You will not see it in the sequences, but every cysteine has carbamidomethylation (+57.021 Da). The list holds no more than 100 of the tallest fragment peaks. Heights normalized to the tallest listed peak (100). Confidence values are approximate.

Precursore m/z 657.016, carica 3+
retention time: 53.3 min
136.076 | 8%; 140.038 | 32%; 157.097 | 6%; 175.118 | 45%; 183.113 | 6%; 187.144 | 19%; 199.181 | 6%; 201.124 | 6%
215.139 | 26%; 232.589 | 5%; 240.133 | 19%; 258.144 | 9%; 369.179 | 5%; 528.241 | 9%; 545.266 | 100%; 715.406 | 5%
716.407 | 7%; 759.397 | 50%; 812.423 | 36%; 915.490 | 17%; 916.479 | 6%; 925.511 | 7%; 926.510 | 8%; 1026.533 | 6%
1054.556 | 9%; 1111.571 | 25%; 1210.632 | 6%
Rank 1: LLRQDADLEGVTLPASDR
ID confidence: 0.90
PTMs: none; Elemental formula: C83H141N25O30; Explained intensity: 83%; Neutral mass: 1968.026 Da; Order taken from the database: L1-D7, T12-L13, P14-D17
Fragment matches: 157.097 [int. GV] | 175.118 [y1] | 183.113 [int. VT-H2O] | 187.144 [int. TL-CO] | 199.181 [a2] | 201.124 [int. VT] | 215.139 [int. TL] | 240.133 [int. GVT-H2O] | 258.144 [int. GVT] | 528.241 [y5-NH3] | 545.266 [y5] | 759.397 [y7] | 812.423 [b7] | 915.490 [y9] | 925.511 [b8] | 1054.556 [b9] | 1111.571 [b10] | 1210.632 [b11]

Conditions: This sample is of Microbacterium sp. origin. Recorded for this sample: strain: HG3. Digestion was done with trypsin. Spectrometer: Q Exactive HF.